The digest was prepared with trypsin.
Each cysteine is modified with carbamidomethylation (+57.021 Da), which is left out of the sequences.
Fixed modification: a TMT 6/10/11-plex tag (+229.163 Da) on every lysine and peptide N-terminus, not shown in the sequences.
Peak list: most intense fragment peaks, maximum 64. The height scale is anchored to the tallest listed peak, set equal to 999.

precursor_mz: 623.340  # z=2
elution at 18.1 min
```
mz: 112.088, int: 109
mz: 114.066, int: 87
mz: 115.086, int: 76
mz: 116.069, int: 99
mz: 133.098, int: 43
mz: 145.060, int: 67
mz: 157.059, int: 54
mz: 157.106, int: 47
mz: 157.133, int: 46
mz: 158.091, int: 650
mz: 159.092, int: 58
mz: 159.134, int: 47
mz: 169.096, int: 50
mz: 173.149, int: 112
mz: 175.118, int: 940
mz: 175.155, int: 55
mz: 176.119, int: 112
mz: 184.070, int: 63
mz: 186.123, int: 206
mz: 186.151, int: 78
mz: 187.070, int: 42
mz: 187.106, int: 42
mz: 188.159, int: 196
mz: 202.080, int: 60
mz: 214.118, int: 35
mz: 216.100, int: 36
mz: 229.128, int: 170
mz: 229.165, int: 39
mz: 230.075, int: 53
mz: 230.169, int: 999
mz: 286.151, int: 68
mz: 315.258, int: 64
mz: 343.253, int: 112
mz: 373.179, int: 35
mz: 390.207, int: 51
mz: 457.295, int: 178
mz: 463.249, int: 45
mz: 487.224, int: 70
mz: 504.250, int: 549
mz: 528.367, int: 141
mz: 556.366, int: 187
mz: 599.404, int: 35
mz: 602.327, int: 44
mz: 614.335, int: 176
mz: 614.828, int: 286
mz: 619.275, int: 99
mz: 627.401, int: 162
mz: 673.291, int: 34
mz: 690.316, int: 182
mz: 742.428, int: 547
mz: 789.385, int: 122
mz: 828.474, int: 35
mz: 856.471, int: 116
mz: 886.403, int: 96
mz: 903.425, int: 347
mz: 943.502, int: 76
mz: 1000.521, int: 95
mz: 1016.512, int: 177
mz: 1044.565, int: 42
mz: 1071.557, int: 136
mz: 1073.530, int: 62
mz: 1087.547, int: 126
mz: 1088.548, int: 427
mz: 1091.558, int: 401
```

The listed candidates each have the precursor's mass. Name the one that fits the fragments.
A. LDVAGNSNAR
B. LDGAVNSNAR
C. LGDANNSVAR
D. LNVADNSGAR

D - LNVADNSGAR. The b and y ions that match come to 5 for A, 5 for B, 5 for C and 16 for D.

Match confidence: confident
Fragment ions: tag ion at 230.17, y1 at 175.12, y1-NH3 at 158.09, y5 at 504.25, b5 at 742.43, y9 at 903.43, precursor-NH3²⁺ at 614.83, int NV-CO at 186.12, b3 at 556.37, y7 at 690.32, b2 at 457.30, precursor-H2O²⁺ at 614.34, y2-NH3 at 229.13, b4 at 627.40, a3 at 528.37, b9 at 1071.56, y8 at 789.39, b6 at 856.47, b1 at 343.25, imm R-NH3 at 112.09, y6 at 619.28, y9-NH3 at 886.40, b8 at 1000.52, b7 at 943.50, y5-NH3 at 487.22, y3-NH3 at 286.15, int SG at 145.06, a1 at 315.26, int NS-H2O at 184.07, int NS at 202.08, int DN at 230.08, y4 at 390.21, y1-H2O at 157.11, int AD at 187.07, int NV at 214.12, a4 at 599.40, a6 at 828.47, y4-NH3 at 373.18, y7-NH3 at 673.29